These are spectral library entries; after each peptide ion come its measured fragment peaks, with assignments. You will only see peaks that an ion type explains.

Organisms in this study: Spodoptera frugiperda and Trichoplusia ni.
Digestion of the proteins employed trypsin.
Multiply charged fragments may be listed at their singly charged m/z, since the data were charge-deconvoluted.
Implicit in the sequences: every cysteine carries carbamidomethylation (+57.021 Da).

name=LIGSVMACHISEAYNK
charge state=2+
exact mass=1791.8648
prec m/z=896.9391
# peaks
129.102: 1246 y1-H2O
147.113: 814 y1
199.181: 9999 a2
227.175: 1306 b2
244.129: 1673 y2-NH3
261.157: 3816 y2
424.221: 1401 y3
495.252: 1394 y4
824.411: 1120 y7
961.482: 1544 y8
1121.518: 1512 y9
1192.540: 3632 y10
1323.581: 7031 y11
1422.629: 1297 y12
1549.699: 1648 y14-NH3
1566.702: 3325 y14
END
Assignment confidence: near certain, 99%

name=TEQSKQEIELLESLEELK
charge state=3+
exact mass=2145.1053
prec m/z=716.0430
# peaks
129.102: 821 y1-H2O
130.086: 392 y1-NH3
147.113: 861 y1
195.124: 586 y3^2
203.103: 2223 a2
215.139: 1053 internal-EI-CO
231.098: 2129 b2
243.135: 1695 internal-EI
259.092: 619 internal-EE
260.197: 1285 y2
312.157: 749 internal-LES-H2O
330.168: 965 internal-LES
359.156: 629 b3
371.230: 1433 y3-H2O
372.176: 786 internal-EIE
389.240: 1089 y3
459.207: 906 internal-ESLE
518.282: 1867 y4
574.285: 431 b5
631.368: 1443 y5
684.333: 629 b6-H2O
702.338: 1164 b6
718.399: 6171 y6
813.374: 464 b7-H2O
829.433: 2146 y7-H2O
831.385: 5341 b7
847.441: 9999 y7
927.447: 392 b8-NH3
944.470: 3171 b8
960.532: 6332 y8
1055.496: 1734 b9-H2O
1073.510: 8676 b9
1168.581: 515 b10-H2O
1186.596: 3325 b10
1202.655: 2754 y10
1898.021: 712 y16-H2O
END
Assignment confidence: near certain, 99%

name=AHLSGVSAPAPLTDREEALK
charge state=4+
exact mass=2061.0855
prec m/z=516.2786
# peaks
129.103: 247 y1-H2O
130.087: 187 y1-NH3
141.103: 754 internal-AP-CO
147.113: 434 y1
169.097: 693 internal-AP
209.104: 576 b2
260.197: 181 y2
322.188: 560 b3
331.235: 147 y3
409.220: 157 b4
448.232: 220 b5-H2O
466.241: 859 b5
481.250: 149 y8^2
537.315: 595 a6
537.793: 128 y9^2
565.310: 1088 b6
577.316: 128 y10-H2O^2
634.332: 2409 b7-H2O
652.343: 1350 b7
705.369: 466 b8-H2O
705.888: 182 y13^2
723.378: 730 b8
745.416: 258 y6
860.450: 120 y7
961.497: 572 y8
1074.579: 319 y9
1154.613: 233 y10-NH3
1171.633: 9999 y10
1242.669: 1990 y11
1321.706: 150 y12-H2O
1339.723: 8139 y12
1497.792: 413 y14
END
Assignment confidence: near certain, 99%

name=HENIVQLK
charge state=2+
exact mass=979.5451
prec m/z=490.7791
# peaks
129.103: 1470 y1-H2O
130.087: 922 y1-NH3
147.113: 1936 y1
200.140: 162 internal-NI-CO
228.134: 743 internal-NI
239.114: 1181 a2
242.150: 229 internal-QL
244.092: 191 internal-EN
249.098: 570 b2-H2O
260.197: 1073 y2
267.109: 2359 b2
297.156: 597 b5^2
327.204: 381 internal-NIV
357.177: 518 internal-ENI
363.142: 613 b3-H2O
370.246: 503 y3-H2O
371.225: 712 y3-NH3
381.151: 922 b3
388.256: 897 y3
455.263: 432 internal-NIVQ
456.243: 327 internal-ENIV
466.242: 773 a4
487.326: 899 y4
494.236: 3393 b4
565.311: 192 a5
593.305: 3593 b5
704.340: 183 b6-NH3
714.452: 2016 y6
721.362: 3022 b6
825.491: 144 y7-H2O
834.449: 509 b7
843.496: 2863 y7
980.553: 9999 p
END
Assignment confidence: near certain, 99%